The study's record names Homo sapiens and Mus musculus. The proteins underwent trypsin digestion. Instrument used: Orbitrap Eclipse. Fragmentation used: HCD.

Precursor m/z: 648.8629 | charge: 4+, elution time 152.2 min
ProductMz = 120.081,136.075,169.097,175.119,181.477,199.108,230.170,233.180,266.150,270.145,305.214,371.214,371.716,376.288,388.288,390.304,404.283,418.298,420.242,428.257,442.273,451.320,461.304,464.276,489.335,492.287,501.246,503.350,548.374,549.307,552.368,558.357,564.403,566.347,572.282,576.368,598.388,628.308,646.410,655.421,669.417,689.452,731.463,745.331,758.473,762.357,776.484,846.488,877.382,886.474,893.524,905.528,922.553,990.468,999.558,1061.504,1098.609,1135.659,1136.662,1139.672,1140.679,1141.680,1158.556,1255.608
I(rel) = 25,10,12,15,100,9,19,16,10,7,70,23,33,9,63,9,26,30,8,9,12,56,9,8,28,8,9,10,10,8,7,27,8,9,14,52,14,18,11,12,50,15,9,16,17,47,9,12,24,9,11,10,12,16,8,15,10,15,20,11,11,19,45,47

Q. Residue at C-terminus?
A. Arginine, i.e. R.

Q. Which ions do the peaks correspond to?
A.
136.075 immonium Y
169.097 int. PA
175.119 y1
266.150 int. PPA
305.214 whole tag
390.304 a1
418.298 b1
489.335 b2
501.246 y3
548.374 a3
558.357 b3-H2O
572.282 y4
576.368 b3
628.308 y10++
669.417 b7++
689.452 b4
745.331 y5-NH3
758.473 b5-H2O
762.357 y5
776.484 b5
877.382 y6
905.528 b6
990.468 y7
1061.504 y8
1158.556 y9
1255.608 y10

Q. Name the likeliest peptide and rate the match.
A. [+304.2071]-LASLSEK[+304.2071]PPAIDW[+3.9949]AYYR
Conf.: strong, 90%
Alternative assignments: n/a

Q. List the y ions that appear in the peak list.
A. y1, y3, y4, y5, y6, y7, y8, y9 and y10.

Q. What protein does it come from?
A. ATP synthase peripheral stalk subunit d, mitochondrial (Atp5pd, Q9DCX2, Mus musculus), residues 42 to 58.

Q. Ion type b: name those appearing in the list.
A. b1, b2, b3, b4, b5, b6 and b7.

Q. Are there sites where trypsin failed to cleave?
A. No.